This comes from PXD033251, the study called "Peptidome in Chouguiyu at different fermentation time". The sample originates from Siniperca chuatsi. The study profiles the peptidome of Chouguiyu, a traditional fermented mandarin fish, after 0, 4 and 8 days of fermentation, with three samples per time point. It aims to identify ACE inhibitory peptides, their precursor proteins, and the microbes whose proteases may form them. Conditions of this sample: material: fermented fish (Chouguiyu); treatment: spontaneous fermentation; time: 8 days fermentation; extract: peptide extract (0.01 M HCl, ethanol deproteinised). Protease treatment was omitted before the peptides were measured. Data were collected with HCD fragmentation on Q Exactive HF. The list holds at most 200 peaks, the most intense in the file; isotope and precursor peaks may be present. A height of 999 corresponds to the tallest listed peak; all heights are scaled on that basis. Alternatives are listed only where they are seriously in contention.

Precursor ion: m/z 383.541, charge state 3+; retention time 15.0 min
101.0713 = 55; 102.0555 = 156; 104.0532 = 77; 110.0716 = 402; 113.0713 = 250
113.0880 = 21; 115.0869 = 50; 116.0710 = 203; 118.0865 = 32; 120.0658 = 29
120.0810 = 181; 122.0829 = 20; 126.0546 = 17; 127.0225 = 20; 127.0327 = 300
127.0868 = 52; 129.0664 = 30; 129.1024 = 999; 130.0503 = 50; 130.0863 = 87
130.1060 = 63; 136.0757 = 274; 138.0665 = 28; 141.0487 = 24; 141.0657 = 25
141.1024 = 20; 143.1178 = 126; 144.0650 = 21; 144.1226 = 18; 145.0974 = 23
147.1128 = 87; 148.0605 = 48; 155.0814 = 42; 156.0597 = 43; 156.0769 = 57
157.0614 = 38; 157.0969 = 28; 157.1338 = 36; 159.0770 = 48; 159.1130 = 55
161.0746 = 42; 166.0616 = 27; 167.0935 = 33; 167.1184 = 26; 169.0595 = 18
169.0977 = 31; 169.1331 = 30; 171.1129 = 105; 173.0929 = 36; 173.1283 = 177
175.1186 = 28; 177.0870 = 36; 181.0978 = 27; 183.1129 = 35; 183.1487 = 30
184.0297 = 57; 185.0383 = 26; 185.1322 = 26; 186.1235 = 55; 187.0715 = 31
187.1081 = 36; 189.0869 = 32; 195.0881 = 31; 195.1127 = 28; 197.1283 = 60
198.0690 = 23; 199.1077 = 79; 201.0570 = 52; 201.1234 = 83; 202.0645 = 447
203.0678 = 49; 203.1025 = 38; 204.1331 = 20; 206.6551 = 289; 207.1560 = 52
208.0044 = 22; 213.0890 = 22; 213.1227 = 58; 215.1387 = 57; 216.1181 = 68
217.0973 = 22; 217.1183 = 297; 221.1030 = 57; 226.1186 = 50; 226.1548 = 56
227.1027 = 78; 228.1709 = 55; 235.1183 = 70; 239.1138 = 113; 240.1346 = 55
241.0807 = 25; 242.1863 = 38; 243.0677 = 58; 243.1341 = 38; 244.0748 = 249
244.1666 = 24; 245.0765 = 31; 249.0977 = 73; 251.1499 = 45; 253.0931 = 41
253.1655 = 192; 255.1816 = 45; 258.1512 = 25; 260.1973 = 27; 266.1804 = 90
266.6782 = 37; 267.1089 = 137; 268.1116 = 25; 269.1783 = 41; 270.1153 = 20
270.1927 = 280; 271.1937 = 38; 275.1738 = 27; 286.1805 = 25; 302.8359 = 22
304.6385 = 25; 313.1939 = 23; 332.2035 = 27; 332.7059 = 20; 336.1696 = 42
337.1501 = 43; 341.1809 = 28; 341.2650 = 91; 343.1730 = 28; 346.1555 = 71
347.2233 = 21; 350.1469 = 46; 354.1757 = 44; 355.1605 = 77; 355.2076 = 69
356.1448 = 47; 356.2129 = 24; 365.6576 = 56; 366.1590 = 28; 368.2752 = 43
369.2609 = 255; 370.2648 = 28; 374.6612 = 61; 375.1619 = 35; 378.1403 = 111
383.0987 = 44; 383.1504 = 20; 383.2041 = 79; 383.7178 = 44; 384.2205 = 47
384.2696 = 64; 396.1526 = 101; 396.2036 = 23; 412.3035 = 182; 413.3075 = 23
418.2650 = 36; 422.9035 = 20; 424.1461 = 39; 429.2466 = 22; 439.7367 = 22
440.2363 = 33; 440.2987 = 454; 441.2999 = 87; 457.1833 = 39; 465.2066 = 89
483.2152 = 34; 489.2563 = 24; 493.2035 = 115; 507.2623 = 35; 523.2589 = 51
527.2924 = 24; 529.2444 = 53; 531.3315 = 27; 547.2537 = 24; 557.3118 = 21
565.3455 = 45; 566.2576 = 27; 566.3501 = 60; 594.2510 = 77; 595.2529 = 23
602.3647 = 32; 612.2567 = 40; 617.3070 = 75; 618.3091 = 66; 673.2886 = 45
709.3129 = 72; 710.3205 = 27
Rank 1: LRVAPEEHPT (99%)
Monoisotopic mass: 1147.5986 Da | Intensity explained: 29% | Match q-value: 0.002 | Source protein: Skeletal muscle alpha-actin (Q6TKP3) | Precursor neutral mass: 1147.601 Da | Order not fixed by the main ion series: L1-R2
Identified fragments: 120.0658 is y1, 217.1183 is y2, 354.1757 is y3, 483.2152 is y4, 612.2567 is y5, 709.3129 is y6, 355.1605 is y6^2+, 270.1927 is b2, 369.2609 is b3, 185.1322 is b3^2+, 440.2987 is b4, 269.1783 is b5^2+, 102.0555 is y1-18, 199.1077 is y2-18, 336.1696 is y3-18, 465.2066 is y4-18, 594.2510 is y5-18, 346.1555 is y6-18^2+, 253.1655 is b2-17, 127.0868 is b2-17^2+, 341.2650 is a3, 412.3035 is a4, 356.1448 is int(PEE), 378.1403 is int(EEH-18), 396.1526 is int(EEH), 493.2035 is int(PEEH), 110.0716 is immonium H, 271.1937 is b2 M+1, 370.2648 is b3 M+1, 413.3075 is a4 M+1, 441.2999 is b4 M+1, 595.2529 is y5-18 M+1, 710.3205 is y6 M+1